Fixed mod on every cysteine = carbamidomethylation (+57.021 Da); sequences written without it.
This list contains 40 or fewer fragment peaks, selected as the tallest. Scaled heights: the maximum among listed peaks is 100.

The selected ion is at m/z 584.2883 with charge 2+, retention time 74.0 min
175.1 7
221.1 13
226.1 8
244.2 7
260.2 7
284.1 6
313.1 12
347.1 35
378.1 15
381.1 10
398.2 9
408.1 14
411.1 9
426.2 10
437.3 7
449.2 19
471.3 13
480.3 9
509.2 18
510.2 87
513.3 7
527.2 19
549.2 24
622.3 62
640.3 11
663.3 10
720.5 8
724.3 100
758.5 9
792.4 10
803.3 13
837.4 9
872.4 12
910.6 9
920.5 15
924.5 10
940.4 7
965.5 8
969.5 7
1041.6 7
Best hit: ENSITIYGDR
Match probability: 99%
Alternatives: -
Molecular formula: C49H78N14O19 | Backbone bonds with an ion: 6 of 9 | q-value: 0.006 | Observed mass: 1166.562 Da | Order taken from the database: E1-N2, T5-I6, G8-D9
Peaks accounted for: 724.3 is y6, 510.2 is y4, 347.1 is y3, 527.2 is b5-18, 803.3 is b7-18, 313.1 is b3-18, 640.3 is b6-18, 426.2 is b4-18, 924.5 is y8, 837.4 is y7, 965.5 is a9, 226.1 is b2-18, 244.2 is b2, 175.1 is y1

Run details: In terms of species, the sample is from Leishmania donovani. The sample: strain: HU3; material: promastigote cells; time: mid-logarithmic growth phase; medium: RPMI with 10% fetal bovine serum and hemin. The digest was prepared with trypsin. Source instrument: LTQ Orbitrap Velos. Fragment masses are of low resolution, good to about 0.5 m/z.